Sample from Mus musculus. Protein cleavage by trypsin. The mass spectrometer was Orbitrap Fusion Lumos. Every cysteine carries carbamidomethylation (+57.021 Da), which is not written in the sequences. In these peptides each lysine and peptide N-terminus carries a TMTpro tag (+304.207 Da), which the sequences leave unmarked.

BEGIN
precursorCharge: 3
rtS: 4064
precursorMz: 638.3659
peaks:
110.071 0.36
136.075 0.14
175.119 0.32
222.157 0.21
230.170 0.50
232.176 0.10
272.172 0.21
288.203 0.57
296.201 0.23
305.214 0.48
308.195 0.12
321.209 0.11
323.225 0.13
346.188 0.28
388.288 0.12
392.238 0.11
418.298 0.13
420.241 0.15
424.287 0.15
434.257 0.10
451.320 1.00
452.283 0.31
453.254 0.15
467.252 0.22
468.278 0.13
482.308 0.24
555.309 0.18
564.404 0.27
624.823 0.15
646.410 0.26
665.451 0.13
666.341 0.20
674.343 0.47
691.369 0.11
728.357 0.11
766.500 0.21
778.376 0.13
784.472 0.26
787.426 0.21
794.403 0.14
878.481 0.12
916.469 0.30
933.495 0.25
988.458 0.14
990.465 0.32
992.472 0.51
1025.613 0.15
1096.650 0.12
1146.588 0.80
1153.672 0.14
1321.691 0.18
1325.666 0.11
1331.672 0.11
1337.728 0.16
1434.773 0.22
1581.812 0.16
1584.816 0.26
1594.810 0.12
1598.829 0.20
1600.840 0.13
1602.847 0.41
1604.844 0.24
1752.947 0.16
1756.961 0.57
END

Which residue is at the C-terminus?
K, that is, lysine.

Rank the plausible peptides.
#1 DRDLEVDTTLK (99%)

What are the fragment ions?
mz,ion
451.320,y1
564.404,y2
665.451,y3
766.500,y4
420.241,b1
691.369,b3
346.188,b3(2+)
933.495,b5
467.252,b5(2+)
624.823,b8(2+)
674.343,b3-NH3
787.426,b4-NH3
916.469,b5-NH3
1331.672,b9-H2O
666.341,b9-H2O(2+)
305.214,tag ion

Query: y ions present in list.
y1, y2, y3 and y4.

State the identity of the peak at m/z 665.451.
The signal at m/z 665.451 is annotated y3: the last 3 residues (TLK), charge 1+.